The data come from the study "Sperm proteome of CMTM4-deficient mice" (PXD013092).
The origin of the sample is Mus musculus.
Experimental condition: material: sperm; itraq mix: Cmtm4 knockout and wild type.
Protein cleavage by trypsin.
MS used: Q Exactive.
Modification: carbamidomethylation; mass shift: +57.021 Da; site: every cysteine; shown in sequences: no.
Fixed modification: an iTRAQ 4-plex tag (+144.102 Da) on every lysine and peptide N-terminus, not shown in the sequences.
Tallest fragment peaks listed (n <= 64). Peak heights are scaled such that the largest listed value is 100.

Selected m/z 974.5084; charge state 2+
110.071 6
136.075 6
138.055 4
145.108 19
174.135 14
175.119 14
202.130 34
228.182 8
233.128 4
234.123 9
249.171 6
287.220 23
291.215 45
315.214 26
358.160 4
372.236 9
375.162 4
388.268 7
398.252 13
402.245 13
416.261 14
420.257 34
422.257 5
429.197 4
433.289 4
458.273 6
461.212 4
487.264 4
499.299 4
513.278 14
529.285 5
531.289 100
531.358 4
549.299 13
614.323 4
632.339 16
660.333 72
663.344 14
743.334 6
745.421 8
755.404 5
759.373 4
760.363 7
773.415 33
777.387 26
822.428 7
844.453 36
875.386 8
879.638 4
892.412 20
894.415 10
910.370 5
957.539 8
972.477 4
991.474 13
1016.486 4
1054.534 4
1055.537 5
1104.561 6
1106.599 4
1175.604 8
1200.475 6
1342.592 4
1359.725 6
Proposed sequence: GLTDELALVDNNEEK (very high, 99%)
Modified residues: only the fixed ones; Elemental formula: C77[13C]6H138N20[15N]2O31; Share of listed intensity explained: 78%; Bonds covered: 14 of 14; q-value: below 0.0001; Protein: L-lactate dehydrogenase (Ldhal6b, Q8BVP2); Order not fixed by the main ion series: none
Peak assignments: y1 = 291.22, y2 = 420.26, y3 = 549.30, y4 = 663.34, y5 = 777.39, y6 = 892.41, y7 = 991.47, y8 = 1104.56, y9 = 1175.60, b1 = 202.13, b2 = 315.21, b3 = 416.26, b4 = 531.29, b5 = 660.33, b6 = 773.42, b7 = 844.45, b8 = 957.54, y2-H2O = 402.25, y5-H2O = 759.37, y5-NH3 = 760.36, y6-NH3 = 875.39, b3-H2O = 398.25, b4-H2O = 513.28, b6-H2O = 755.40, a1 = 174.14, a2 = 287.22, a3 = 388.27, a5 = 632.34, a6 = 745.42, internal DEL = 358.16, internal DELA = 429.20, cleaved tag = 145.11